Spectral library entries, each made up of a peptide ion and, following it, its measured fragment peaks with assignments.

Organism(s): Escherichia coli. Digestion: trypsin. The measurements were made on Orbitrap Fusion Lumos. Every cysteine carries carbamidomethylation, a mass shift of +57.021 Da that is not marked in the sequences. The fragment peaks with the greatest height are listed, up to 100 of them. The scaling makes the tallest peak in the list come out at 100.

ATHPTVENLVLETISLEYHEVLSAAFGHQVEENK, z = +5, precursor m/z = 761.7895
173.128 <6> = internal TV-CO
178.287 <41>
185.165 <15> = internal LV-CO
187.144 <16> = internal TI-CO
200.139 <5>
201.123 <7> = internal TV
213.087 <4> = internal ET-H2O
213.160 <9> = internal LV
215.139 <23> = internal TI
231.097 <5> = internal ET
243.134 <31> = internal LE
261.156 <16> = y2+
302.171 <5> = internal TIS
310.151 <6> = b3+
326.171 <21> = internal LET-H2O
344.182 <16> = internal LET
390.199 <5> = y3+
411.261 <4>
416.702 <5> = b8-H2O++
425.707 <15> = b8++
442.217 <8> = y7++
468.252 <17>
470.728 <5> = y8++
473.737 <5> = b9-NH3++
482.249 <31> = b9++
508.252 <5> = b5+
508.278 <5>
509.274 <5>
519.241 <6> = y4+
526.287 <7>
531.783 <9> = b10++
544.264 <5> = y9++
544.298 <4>
579.325 <5> = b11-H2O++
579.781 <5> = y10++
589.310 <6> = b6-H2O+
598.966 <5> = y16+++
607.320 <12> = b6+
618.309 <8> = y5+
654.347 <5> = internal PTVENL
682.594 <5>
696.668 <6>
715.357 <7> = y13++
728.360 <5> = y6-H2O+
734.028 <6> = y19+++
736.363 <16> = b7+
746.369 <8> = y6+
759.332 <7>
771.369 <4>
800.734 <18> = y21+++
822.413 <5> = a8+
828.746 <8>
834.416 <23> = y22+++
834.749 <52> = y22+++ isotope
840.392 <5>
850.406 <100> = b8+
858.399 <10>
865.421 <5> = y7-H2O+
865.757 <10>
871.425 <17>
877.430 <16> = y23+++
877.765 <37> = y23+++ isotope
883.426 <10> = y7+
897.943 <18> = y16++
909.121 <7>
909.455 <13>
915.125 <26> = y24+++
935.494 <10> = a9+
940.448 <22> = y8+
945.481 <6> = b9-H2O+
948.482 <8>
949.148 <5>
963.490 <100> = b9+
964.539 <4>
971.480 <10>
979.473 <20> = y17++
997.560 <4>
1013.979 <5>
1043.997 <9> = y18++
1044.496 <22> = y18++ isotope
1062.502 <6>
1062.558 <54> = b10+
1062.611 <4>
1087.516 <19> = y9+
1100.538 <9> = y19++
1101.039 <15> = y19++ isotope
1121.049 <5>
1135.546 <6> = y20-NH3++
1144.052 <44> = y20++
1158.555 <10> = y10+
1175.642 <6> = b11+
1200.591 <11> = y21++
1229.591 <6> = y11+
1242.615 <4> = y22-NH3++
1251.122 <12> = y22++
1315.647 <6> = y23++
1316.630 <16> = y12+
1429.707 <10> = y13+
1528.776 <7> = y14+
1657.822 <5> = y15+
Est. probability: 99%

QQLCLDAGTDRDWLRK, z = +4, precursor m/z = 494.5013
158.092 <4>
159.092 <6> = immonium W
175.119 <27>
178.286 <14>
179.116 <5>
183.113 <4>
195.088 <3>
203.121 <7>
209.103 <7>
229.118 <5>
239.114 <6> = b2-H2O+
240.098 <10> = b2-NH3+
244.093 <4> = internal DAG
246.127 <6>
249.123 <5>
250.119 <5>
257.124 <8> = b2+
257.161 <7>
265.622 <4>
266.125 <14>
270.124 <5>
274.122 <4>
274.187 <47>
325.187 <4>
352.198 <7> = b3-H2O+
353.182 <12> = b3-NH3+
369.224 <3>
370.192 <3>
370.208 <12> = b3+
373.209 <4>
387.235 <4>
389.148 <4> = internal CLD
395.167 <12>
405.228 <100>
421.219 <5>
422.203 <3>
437.257 <9> = y6++
439.230 <4>
466.241 <5>
481.246 <4>
485.268 <5>
504.296 <10>
509.757 <16>
512.229 <14> = b4-H2O+
513.211 <6> = b4-NH3+
529.756 <4>
530.238 <17> = b4+
530.263 <6>
536.270 <5>
543.239 <4>
545.275 <22>
545.298 <8> = y8++
558.230 <5>
558.301 <9>
564.799 <3> = y9-H2O++
565.296 <4> = y9-NH3++
573.782 <4>
573.804 <45> = y9++
593.270 <5>
593.784 <3>
600.317 <4> = y10-H2O++
600.812 <6> = y10-NH3++
602.378 <8> = y4+
602.789 <12>
607.267 <21>
609.322 <48> = y10++
614.844 <3>
616.268 <3>
627.289 <12>
641.268 <6>
643.323 <3> = b5+
657.357 <8>
657.792 <10>
657.831 <13> = y11-H2O++
659.279 <6>
662.784 <5>
666.836 <40> = y11++
671.788 <30>
671.821 <4>
678.873 <5>
700.257 <4>
712.377 <5>
714.873 <4>
722.312 <4>
723.379 <7> = y12++
727.305 <5>
727.398 <6>
728.337 <3>
731.294 <4>
736.309 <19>
740.334 <7> = b6-H2O+
740.374 <16>
754.351 <6>
772.361 <8>
794.414 <5>
803.394 <4> = y13++
887.440 <7>
948.410 <3>
958.441 <6>
1077.451 <5>
Est. probability: 99%